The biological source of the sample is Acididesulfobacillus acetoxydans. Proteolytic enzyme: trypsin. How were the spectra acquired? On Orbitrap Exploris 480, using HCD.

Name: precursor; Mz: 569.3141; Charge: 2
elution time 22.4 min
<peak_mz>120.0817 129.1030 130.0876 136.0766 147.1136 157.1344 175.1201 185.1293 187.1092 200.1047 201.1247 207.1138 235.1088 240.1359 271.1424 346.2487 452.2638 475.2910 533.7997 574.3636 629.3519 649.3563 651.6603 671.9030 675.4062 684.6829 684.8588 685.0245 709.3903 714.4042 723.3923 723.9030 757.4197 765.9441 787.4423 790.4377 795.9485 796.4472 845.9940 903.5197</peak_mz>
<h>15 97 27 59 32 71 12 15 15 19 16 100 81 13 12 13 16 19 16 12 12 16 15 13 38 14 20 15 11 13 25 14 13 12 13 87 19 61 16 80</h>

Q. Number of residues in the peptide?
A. The peptide has 10 residues.

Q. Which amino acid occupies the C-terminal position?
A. K, that is, lysine.

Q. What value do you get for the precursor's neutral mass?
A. Applying (m/z − 1.00728) × 2 yields 1136.614 Da.

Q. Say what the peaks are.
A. 129.10 -> y1-H2O | 130.09 -> y1-NH3 | 136.08 -> immonium Y | 147.11 -> y1 | 201.12 -> y2-NH3 | 207.11 -> a2 | 235.11 -> b2 | 346.25 -> y3 | 452.26 -> y8++ | 475.29 -> y4 | 533.80 -> y9++ | 574.36 -> y5 | 675.41 -> y6 | 790.44 -> y7 | 903.52 -> y8

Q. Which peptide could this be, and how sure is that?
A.
1. AYLDTVEKAK, probability 99%